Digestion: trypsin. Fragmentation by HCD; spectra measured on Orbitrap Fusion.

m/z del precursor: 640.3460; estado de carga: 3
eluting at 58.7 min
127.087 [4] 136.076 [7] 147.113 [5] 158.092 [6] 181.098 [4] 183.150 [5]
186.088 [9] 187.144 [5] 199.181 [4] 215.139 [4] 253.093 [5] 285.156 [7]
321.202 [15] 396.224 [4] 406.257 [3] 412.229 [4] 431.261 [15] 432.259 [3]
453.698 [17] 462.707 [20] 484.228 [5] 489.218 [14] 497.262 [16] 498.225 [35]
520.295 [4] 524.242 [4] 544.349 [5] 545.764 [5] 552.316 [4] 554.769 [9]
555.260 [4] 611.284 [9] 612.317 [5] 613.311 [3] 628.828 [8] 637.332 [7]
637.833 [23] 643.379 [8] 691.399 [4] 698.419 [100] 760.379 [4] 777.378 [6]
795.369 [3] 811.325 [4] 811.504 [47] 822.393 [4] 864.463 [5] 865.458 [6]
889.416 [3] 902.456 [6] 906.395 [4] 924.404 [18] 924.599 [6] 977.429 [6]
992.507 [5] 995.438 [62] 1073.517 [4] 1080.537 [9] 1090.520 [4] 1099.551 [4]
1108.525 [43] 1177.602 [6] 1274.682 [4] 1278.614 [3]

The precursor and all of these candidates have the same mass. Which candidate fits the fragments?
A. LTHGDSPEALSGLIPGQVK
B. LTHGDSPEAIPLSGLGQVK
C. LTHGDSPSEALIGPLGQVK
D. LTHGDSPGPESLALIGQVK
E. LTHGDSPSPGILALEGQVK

LTHGDSPSEALIGPLGQVK, option C. In terms of matched b and y ions, the counts are 11 for A, 6 for B, 19 for C, 6 for D and 6 for E.

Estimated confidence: confident
Peak annotations: y1 = 147.113, internal-GQ-CO = 158.092, internal-GQ = 186.088, a2 = 187.144, b2 = 215.139, internal-GQV = 285.156, y6++ = 321.202, internal-PLGQ = 396.224, y8++ = 406.257, y4 = 431.261, b9-H2O++ = 453.698, b9++ = 462.707, b10-H2O++ = 489.218, b10++ = 498.225, b5 = 524.242, y5 = 544.349, b11-H2O++ = 545.764, b11++ = 554.769, b6 = 611.284, y7 = 698.419, b8 = 795.369, y8 = 811.504, b9-H2O = 906.395, b9 = 924.404, y9 = 924.599, b10-H2O = 977.429, b10 = 995.438, a11 = 1080.537, b11-H2O = 1090.520, b11 = 1108.525, b13 = 1278.614